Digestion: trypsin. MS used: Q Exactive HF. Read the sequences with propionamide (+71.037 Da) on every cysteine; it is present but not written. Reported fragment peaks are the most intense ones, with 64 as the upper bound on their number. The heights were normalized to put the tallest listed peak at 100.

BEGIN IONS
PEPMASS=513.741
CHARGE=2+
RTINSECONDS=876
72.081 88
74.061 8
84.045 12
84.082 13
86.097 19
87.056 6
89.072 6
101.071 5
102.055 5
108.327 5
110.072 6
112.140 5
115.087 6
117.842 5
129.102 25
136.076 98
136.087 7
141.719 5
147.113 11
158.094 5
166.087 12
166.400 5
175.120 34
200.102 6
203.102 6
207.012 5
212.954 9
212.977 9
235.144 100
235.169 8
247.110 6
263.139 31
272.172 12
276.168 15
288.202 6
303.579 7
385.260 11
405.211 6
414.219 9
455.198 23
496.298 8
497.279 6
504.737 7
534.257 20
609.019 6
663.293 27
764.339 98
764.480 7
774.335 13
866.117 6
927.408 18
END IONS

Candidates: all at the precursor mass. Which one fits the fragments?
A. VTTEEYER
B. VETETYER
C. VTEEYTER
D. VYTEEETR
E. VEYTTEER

D, which is VYTEEETR. Matched ions (b and y): 2 for A, 2 for B, 3 for C, 8 for D and 3 for E.

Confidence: very high
Peak annotations: imm V at 72.081, imm T at 74.061, imm E-H2O at 84.045, imm E at 102.055, imm Y at 136.076, y1-NH3 at 158.094, y1 at 175.120, a2 at 235.144, b2 at 263.139, y2 at 276.168, y3 at 405.211, y7-H2O²⁺ at 455.198, precursor-H2O²⁺ at 504.737, y4 at 534.257, y5 at 663.293, y6 at 764.339, y7 at 927.408